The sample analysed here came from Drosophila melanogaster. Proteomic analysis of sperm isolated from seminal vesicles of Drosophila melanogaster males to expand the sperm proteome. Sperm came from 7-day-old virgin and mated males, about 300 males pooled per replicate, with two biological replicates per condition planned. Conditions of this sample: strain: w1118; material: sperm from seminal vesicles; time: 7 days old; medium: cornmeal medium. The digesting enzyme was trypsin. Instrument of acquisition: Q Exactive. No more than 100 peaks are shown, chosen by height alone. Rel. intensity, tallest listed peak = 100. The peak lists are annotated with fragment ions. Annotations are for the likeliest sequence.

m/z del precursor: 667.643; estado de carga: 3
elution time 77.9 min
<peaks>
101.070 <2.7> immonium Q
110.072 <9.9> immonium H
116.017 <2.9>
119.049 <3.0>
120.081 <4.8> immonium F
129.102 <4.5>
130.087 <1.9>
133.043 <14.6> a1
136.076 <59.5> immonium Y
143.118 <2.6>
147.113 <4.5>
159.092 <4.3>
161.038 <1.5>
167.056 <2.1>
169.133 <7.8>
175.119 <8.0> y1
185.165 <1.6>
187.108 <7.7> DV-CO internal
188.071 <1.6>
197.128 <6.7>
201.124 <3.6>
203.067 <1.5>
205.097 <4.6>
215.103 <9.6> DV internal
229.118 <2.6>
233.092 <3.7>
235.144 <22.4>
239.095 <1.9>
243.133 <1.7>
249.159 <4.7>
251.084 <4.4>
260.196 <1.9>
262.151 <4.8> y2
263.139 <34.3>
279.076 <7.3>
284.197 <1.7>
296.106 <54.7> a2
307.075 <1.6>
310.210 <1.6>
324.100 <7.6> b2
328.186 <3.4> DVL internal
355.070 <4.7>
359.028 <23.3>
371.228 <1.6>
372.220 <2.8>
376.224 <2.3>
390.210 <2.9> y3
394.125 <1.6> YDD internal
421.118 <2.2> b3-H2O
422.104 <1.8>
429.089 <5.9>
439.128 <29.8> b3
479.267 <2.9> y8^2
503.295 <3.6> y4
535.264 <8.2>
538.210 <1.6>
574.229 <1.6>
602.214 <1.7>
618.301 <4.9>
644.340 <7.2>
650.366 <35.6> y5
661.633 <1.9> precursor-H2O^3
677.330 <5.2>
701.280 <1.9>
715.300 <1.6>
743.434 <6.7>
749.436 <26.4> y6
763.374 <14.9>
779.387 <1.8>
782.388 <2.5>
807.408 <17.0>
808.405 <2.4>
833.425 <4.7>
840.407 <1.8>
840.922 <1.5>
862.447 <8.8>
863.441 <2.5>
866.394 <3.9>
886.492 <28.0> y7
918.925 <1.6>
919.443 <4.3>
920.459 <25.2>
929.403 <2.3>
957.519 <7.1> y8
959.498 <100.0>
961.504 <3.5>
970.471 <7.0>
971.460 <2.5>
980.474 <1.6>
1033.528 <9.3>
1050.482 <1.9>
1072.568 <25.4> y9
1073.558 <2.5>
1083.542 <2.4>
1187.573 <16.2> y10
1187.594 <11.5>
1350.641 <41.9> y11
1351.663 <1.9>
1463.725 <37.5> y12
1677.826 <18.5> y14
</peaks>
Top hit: C[+57.0215]YDVLYDDAHVFLQSR [very strong, 99%]
Mods: carbamidomethylation on C1 | Chemical formula: C89H129N23O28S | Share of listed intensity explained: 50% | Cleavages seen: 14 of 15 | Order not shown by the fragments: C1-Y2
Likely interfering peptide: VYLPVLDSIC[+57.0215]R (2+), giving b2 263.139, b3 376.224, y4 535.264, y6 763.374, y7 862.447, y8 959.498